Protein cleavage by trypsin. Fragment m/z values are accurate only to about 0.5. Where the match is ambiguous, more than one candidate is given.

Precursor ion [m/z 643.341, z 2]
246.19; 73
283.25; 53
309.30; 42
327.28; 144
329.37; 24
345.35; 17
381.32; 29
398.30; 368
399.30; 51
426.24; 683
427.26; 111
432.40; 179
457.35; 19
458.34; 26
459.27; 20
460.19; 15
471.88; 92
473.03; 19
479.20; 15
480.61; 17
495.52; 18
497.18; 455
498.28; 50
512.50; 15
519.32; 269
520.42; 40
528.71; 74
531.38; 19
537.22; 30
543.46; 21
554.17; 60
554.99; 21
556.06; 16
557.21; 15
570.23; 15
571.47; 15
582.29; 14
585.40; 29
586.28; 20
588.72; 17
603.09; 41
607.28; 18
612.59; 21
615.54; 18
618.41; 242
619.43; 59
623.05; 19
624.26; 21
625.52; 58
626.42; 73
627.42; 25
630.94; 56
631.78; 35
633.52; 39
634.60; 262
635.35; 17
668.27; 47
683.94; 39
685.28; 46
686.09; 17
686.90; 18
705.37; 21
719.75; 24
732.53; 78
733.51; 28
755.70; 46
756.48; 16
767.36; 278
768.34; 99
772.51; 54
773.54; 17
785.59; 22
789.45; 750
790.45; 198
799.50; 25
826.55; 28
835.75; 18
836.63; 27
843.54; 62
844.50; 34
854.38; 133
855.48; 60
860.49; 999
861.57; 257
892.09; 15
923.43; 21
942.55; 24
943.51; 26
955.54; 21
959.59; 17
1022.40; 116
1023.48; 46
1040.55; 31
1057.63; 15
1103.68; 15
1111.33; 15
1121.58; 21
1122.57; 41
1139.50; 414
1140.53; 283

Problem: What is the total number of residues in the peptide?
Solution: A total of 13 residues.

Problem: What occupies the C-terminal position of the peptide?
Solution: K, lysine.

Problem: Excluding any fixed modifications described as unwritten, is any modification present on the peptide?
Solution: Yes, report cyclisation to pyroglutamate on the N-terminus.

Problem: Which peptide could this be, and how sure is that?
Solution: [-17.0265]-QTNVAGNVSSVVK
Estimated probability: 0.99

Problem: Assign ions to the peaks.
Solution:
ion	m/z
y2	246.19
y4	432.40
y5	519.32
y6	618.41
y7	732.53
y8	789.45
y9	860.49
b4	426.24
b5	497.18
b6	554.17
b7	668.27
b8	767.36
b9	854.38
b11	1040.55
b12	1139.50
y8-NH3	772.51
y9-NH3	843.54
y10-NH3	942.55
b10-H2O	923.43
b11-H2O	1022.40
b12-H2O	1121.58
b12-NH3	1122.57
a4	398.30
y3-H2O or b3	327.28
prec-H2O²⁺	634.60
b4 iso1	427.26
b5 iso1	498.28
y5 iso1	520.42
b6 iso1	554.99
y6 iso1	619.43
y7 iso1	733.51
b8 iso1	768.34
y8-NH3 iso1	773.54
y8 iso1	790.45
y9-NH3 iso1	844.50
b9 iso1	855.48
y9 iso1	861.57
b12 iso1	1140.53